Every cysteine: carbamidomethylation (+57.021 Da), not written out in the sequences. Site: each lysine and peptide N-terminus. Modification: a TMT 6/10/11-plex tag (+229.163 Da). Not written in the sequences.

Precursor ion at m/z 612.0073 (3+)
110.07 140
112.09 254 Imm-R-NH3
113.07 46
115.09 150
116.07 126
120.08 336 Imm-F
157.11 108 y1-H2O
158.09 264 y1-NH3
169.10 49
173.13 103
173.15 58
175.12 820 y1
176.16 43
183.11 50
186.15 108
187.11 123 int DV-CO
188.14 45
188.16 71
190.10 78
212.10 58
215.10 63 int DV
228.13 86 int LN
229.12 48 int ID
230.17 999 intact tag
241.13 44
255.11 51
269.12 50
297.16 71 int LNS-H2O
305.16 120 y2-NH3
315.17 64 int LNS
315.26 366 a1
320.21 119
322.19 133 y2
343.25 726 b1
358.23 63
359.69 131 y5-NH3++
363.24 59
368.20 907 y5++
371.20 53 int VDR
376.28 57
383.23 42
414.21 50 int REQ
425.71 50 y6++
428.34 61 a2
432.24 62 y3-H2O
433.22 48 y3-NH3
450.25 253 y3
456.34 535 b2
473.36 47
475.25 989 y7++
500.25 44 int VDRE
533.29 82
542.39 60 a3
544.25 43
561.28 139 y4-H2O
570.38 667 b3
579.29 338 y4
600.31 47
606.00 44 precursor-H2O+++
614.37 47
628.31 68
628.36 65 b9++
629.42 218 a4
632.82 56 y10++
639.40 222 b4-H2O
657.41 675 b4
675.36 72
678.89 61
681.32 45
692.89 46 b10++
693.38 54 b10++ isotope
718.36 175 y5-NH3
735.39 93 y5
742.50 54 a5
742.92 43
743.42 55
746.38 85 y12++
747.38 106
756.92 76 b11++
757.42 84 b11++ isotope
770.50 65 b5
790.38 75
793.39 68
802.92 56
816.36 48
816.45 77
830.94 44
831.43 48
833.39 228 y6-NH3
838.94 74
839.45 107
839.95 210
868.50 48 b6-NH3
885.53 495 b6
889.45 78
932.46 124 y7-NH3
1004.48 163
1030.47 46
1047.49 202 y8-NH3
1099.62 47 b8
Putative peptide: LLNSIDVDREQFR (0.99)
PTMs: only the fixed ones
Calculated monoisotopic mass: 1832.9948 Da
Precursor mass error: +2.9 ppm
Bonds covered: 12 of 12
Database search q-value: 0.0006
Precursor neutral mass: 1833.000 Da
Order not shown by the fragments: none

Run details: Biological source: Mus musculus. The proteins had been digested by trypsin. The measurements used Q Exactive as the mass spectrometer and HCD for fragmentation.